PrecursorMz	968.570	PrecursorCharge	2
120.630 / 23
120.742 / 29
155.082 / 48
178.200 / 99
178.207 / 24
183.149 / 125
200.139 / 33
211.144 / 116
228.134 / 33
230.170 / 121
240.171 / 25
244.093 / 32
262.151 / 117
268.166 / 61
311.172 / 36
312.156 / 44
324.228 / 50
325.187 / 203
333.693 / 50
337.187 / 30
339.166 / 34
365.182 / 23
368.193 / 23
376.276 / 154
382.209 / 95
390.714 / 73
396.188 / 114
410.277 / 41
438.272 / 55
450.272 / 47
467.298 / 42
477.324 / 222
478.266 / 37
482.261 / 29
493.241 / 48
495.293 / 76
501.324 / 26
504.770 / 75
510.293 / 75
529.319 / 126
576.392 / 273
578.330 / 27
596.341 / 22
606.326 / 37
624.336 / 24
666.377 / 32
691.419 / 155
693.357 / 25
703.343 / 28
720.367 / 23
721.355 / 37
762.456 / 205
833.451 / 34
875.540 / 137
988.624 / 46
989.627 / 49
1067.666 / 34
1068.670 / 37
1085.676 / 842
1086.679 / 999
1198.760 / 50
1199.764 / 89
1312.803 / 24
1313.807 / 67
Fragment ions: y8 isotope = 1086.679, y8 = 1085.676, y3 = 576.392, y2 = 477.324, y5 = 762.456, int(PLN) = 325.187, y4 = 691.419, y1 = 376.276, y6 = 875.540, int(PL-28) = 183.149, tag ion = 230.170, int(PL) = 211.144, b5-18 = 396.188, int(GPLN) = 382.209, int(PLLAD) = 510.293, int(LGP) = 268.166, int(PLNI) = 438.272, int(IPL) = 324.228, y9 = 1198.760, y7 isotope = 989.627, b6-18 = 493.241, int(GP) = 155.082, y7 = 988.624, b7-18 = 606.326, b8-17 = 721.355, y8-18 isotope = 1068.670, b4-18 = 339.166, b9-18 = 833.451, y8-18 = 1067.666, int(LN) = 228.134, int(LN-28) = 200.139, b3 = 244.093, b7 = 624.336, y10 = 1312.803, b8-18 = 720.367, a7 = 596.341
Assignment: EGGLGPLNIPLLADVTK(+229.16), 0.99
PTMs: a TMT 6/10/11-plex tag on K17
Elemental formula: C85[13C]4H151N20[15N]O26
Bonds covered: 11 of 16
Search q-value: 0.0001
Protein: Peroxiredoxin-2 (Prdx2, Q61171)
Observed mass: 1935.125 Da

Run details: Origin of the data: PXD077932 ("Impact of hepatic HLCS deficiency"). Biological source: Mus musculus. Recorded for this sample: run type: fraction series; material: liver; genotype: Hlcs floxed; time: 24 h fasted; tmt mix: eGFP-injected control and iCre-injected Hlcs liver knockout; fraction: 6. Protease for the digest: trypsin. Acquisition: HCD on Orbitrap Fusion Lumos.